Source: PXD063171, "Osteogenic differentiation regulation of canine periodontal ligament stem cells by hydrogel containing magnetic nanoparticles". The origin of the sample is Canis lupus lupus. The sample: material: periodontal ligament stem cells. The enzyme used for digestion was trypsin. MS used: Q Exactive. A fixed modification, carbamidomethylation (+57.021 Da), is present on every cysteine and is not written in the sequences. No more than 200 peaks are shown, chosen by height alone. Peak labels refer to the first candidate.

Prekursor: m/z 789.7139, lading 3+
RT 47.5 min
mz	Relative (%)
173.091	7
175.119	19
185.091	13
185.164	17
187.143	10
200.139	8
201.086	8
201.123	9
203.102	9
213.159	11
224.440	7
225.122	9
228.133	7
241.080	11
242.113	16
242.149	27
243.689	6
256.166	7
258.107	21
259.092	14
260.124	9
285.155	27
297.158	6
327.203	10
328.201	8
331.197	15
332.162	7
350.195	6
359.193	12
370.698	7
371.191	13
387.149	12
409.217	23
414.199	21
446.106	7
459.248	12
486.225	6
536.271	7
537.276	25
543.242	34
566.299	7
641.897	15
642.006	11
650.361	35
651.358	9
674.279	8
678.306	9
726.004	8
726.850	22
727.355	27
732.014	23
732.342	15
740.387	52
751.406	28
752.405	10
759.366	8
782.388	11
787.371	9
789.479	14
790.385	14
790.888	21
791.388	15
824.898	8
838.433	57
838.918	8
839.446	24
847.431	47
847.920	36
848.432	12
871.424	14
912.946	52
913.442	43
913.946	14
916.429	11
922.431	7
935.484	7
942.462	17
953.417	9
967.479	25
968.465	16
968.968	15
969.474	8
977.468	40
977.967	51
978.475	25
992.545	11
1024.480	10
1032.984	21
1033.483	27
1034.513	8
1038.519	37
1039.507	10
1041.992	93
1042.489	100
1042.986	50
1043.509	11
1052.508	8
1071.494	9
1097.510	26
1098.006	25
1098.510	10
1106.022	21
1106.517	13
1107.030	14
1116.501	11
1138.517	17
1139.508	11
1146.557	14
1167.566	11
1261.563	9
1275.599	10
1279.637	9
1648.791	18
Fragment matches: 175.119 is y1 | 409.217 is y3 | 537.276 is y4 | 650.361 is y5 | 751.406 is y6 | 838.433 is y7 | 967.479 is y8 | 1038.519 is y9 | 1167.566 is y10 | 726.850 is y12(2+) | 847.431 is y14(2+) | 912.946 is y15(2+) | 977.468 is y16(2+) | 1041.992 is y17(2+) | 1106.022 is y18(2+) | 285.155 is b2 | 414.199 is b3 | 543.242 is b4 | 674.279 is b5 | 787.371 is b6 | 536.271 is b8(2+) | 838.918 is y14-NH3(2+) | 968.465 is y16-H2O(2+) | 1032.984 is y17-H2O(2+) | 1097.510 is y18-NH3(2+) | 759.366 is a6 | 173.091 is internal-EA-CO | 201.086 is internal-EA | 241.080 is internal-EE-H2O | 242.149 is internal-LQ | 258.107 is internal-QE | 259.092 is internal-EE | 387.149 is internal-QEE | 727.355 is y12(2+) iso1 | 752.405 is y6 iso1 | 913.442 is y15(2+) iso1 | 913.946 is y15(2+) iso2 | 968.968 is y16-H2O(2+) iso1 | 969.474 is y16-H2O(2+) iso2 | 977.967 is y16(2+) iso1 | 978.475 is y16(2+) iso2 | 1033.483 is y17-H2O(2+) iso1 | 1042.489 is y17(2+) iso1 | 1042.986 is y17(2+) iso2 | 1098.006 is y18-NH3(2+) iso1 | 1098.510 is y18-NH3(2+) iso2 | 1106.517 is y18(2+) iso1
Best hit: (+43.01)-LQEEMLQREEAESTLQSFR
Posterior probability: 0.90
Modifications: carbamylation on the N-terminus
Chemical formula: C98H159N29O37S
Theoretical neutral mass: 2366.1172 Da
Error: +1.1 ppm
Explained intensity: 61%
Backbone bonds with an ion: 17 of 18
Stretches of unproven order: S17-F18